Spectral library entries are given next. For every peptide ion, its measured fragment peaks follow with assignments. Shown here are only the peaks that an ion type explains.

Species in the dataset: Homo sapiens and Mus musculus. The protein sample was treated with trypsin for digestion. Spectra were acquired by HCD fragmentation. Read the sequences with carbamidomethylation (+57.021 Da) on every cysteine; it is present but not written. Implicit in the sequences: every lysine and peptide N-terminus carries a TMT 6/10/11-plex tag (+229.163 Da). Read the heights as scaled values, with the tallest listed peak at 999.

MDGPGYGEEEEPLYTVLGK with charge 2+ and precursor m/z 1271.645
136.0754 39 immonium Y
183.1491 47 int PL-CO
187.0707 24 int GE
211.1437 78 int PL
230.1699 672 intact tag
241.0823 28 int EE-H2O
259.0924 68 int EE
333.2161 123 a1
361.2107 159 b1
374.2069 38 int PLY
376.2757 228 y1
433.2974 471 y2
476.2378 999 b2
533.2593 215 b3
546.3814 343 y3
630.3135 35 b4
633.2476 25 int PGYGEE
645.4501 159 y4
659.3362 35 a5
687.3329 147 b5
746.4968 174 y5
822.4015 152 a6
850.3965 159 b6
907.4171 83 b7
909.5599 127 y6
1008.4594 31 a8
1022.6491 24 y7
1036.4604 128 b8
1119.6982 187 y8
1120.6975 210 y8 M+1
1137.5048 23 a9
1165.5011 89 b9
1230.7266 22 y9-H2O
1248.7391 38 y9
1249.7402 45 y9 M+1
1263.1368 119 prec-NH3 2+
1266.5529 36 a10
1294.5475 144 b10
1395.5848 52 a11
1423.5879 165 b11
1424.5908 231 b11 M+1
1692.8768 27 y13
1693.8915 48 y13 M+1
1796.7749 24 b14
1797.7671 32 b14 M+1
P(correct): 0.99

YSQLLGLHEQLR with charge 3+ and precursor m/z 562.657
110.0706 381 immonium H
136.0747 71 immonium Y
158.0919 56 y1-NH3
175.1180 265 y1
230.1693 313 intact tag
251.1489 52 int LH
267.1075 56 int HE
288.2015 113 y2
308.1706 53 int GLH
341.6840 465 y5 2+
393.2331 120 b1
398.2303 71 y6 2+
416.2600 154 y3
426.7362 92 y7 2+
462.2551 46 b2-H2O
480.2651 219 b2
483.2824 61 y8 2+
545.3021 467 y4
580.3270 141 a3
590.3152 80 b3-H2O
608.3224 999 b3
635.8557 39 b9 2+
665.3340 69 y5-NH3
682.3608 528 y5
693.4097 143 a4
721.4055 610 b4
795.4413 118 y6
834.4829 119 b5
852.4642 675 y7
891.5100 409 b6
965.5474 227 y8
1004.5897 105 b7
1078.6399 38 y9
P(correct): 0.99